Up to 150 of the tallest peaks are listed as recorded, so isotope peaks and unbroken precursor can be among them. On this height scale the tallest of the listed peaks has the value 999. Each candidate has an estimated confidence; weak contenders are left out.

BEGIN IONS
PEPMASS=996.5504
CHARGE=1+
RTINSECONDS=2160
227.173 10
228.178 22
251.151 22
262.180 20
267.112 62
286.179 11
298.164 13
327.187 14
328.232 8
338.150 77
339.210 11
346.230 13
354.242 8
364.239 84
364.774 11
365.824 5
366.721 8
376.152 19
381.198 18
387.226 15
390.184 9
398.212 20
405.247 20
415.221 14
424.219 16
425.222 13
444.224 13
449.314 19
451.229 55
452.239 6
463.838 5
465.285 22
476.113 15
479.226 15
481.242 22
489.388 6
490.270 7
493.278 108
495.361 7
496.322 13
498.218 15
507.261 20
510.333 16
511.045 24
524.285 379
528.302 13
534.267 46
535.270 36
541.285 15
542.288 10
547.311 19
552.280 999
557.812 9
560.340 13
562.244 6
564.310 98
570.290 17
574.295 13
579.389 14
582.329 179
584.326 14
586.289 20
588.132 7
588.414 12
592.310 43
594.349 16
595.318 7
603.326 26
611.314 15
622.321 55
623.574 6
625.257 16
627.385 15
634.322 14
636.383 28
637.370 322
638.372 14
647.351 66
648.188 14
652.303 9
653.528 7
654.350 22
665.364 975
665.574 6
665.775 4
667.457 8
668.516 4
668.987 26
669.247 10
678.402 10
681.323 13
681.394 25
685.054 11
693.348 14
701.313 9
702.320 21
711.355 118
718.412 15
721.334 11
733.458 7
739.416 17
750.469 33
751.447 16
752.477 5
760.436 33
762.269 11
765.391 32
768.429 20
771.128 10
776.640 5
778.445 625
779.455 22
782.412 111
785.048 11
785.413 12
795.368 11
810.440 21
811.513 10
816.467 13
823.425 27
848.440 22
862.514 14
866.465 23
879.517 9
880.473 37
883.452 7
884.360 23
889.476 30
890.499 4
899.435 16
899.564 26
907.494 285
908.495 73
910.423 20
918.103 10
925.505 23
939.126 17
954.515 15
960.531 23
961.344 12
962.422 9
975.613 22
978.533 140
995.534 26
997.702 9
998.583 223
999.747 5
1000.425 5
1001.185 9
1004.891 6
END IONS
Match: TLAEHIIEA (prob. 0.99)
PTMs: none
Calculated monoisotopic mass: 995.5288 Da
Error: +14.4 ppm
Share of listed intensity explained: 69%
Bond coverage: 7 of 8
Neutral mass: 995.543 Da
Order not fixed by the main ion series: T1-L2
Annotation: 582.33 [y5]; 782.41 [y7]; 286.18 [b3]; 415.22 [b4]; 552.28 [b5]; 665.36 [b6]; 778.45 [b7]; 907.49 [b8]; 564.31 [y5-H2O]; 534.27 [b5-H2O]; 647.35 [b6-H2O]; 760.44 [b7-H2O]; 889.48 [b8-H2O]; 387.23 [a4]; 524.29 [a5]; 637.37 [a6]; 978.53 [p-H2O]; 227.17 [int. II]; 251.15 [int. HI]; 267.11 [int. EH]; 338.15 [int. AEH]; 364.24 [int. HII]; 451.23 [int. LAEH]; 493.28 [int. EHII]; 452.24 [int. LAEH 13C]; 638.37 [a6 13C]; 779.46 [b7 13C]; 908.50 [b8 13C]

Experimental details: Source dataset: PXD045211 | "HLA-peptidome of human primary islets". Taxonomy: Homo sapiens. Experimental condition: material: pancreatic islets; clinical group: non-diabetic donor; treatment: none (untreated); extract: HLA class I-bound peptides (W6/32 immunoprecipitation). The analysis was done without digesting the sample with a protease. The measurements were made on timsTOF SCP.